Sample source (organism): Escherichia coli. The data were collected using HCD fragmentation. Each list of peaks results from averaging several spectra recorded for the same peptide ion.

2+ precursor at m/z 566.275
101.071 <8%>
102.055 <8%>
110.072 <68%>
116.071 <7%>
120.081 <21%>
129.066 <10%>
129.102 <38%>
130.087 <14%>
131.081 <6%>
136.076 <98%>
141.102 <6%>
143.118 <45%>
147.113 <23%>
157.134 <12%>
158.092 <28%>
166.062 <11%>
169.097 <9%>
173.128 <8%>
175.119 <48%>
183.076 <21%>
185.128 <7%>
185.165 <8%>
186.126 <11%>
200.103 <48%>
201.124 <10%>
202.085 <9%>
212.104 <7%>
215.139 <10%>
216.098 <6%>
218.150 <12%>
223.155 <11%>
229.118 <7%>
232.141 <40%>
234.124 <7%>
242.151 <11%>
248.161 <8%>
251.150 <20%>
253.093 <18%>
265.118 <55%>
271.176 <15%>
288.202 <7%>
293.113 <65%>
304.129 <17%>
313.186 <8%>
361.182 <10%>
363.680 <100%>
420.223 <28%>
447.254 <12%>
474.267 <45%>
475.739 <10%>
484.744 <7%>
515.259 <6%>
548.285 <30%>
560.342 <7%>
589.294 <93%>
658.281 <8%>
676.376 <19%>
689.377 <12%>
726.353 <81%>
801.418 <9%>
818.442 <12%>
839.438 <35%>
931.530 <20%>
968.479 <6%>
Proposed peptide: YEIHDIEGR
Chance of being right: 99%
Formula: C49H74N14O17 | Protein: Uncharacterized serine protease YdgD (ydgD, P76176) | Taxon: Escherichia coli | Residues the ladder does not order: none
Peak labels:
101.071 <8%> [none]
102.055 <8%> [immonium E]
110.072 <68%> [immonium H]
116.071 <7%> [none]
120.081 <21%> [none]
129.066 <10%> [none]
129.102 <38%> [none]
130.087 <14%> [none]
131.081 <6%> [none]
136.076 <98%> [immonium Y]
141.102 <6%> [none]
143.118 <45%> [none]
147.113 <23%> [none]
157.134 <12%> [none]
158.092 <28%> [y1-NH3]
166.062 <11%> [none]
169.097 <9%> [none]
173.128 <8%> [none]
175.119 <48%> [y1]
183.076 <21%> [none]
185.128 <7%> [none]
185.165 <8%> [none]
186.126 <11%> [none]
200.103 <48%> [none]
201.124 <10%> [int. DI-CO]
202.085 <9%> [none]
212.104 <7%> [none]
215.139 <10%> [none]
216.098 <6%> [none]
218.150 <12%> [none]
223.155 <11%> [int. IH-CO]
229.118 <7%> [int. DI]
232.141 <40%> [y2]
234.124 <7%> [none]
242.151 <11%> [none]
248.161 <8%> [none]
251.150 <20%> [int. IH]
253.093 <18%> [int. HD]
265.118 <55%> [a2]
271.176 <15%> [none]
288.202 <7%> [none]
293.113 <65%> [b2]
304.129 <17%> [none]
313.186 <8%> [none]
361.182 <10%> [y3]
363.680 <100%> [y6++]
420.223 <28%> [y7++]
447.254 <12%> [none]
474.267 <45%> [y4]
475.739 <10%> [y8-H2O++]
484.744 <7%> [y8++]
515.259 <6%> [none]
548.285 <30%> [none]
560.342 <7%> [none]
589.294 <93%> [y5]
658.281 <8%> [b5]
676.376 <19%> [none]
689.377 <12%> [none]
726.353 <81%> [y6]
801.418 <9%> [none]
818.442 <12%> [none]
839.438 <35%> [y7]
931.530 <20%> [none]
968.479 <6%> [y8]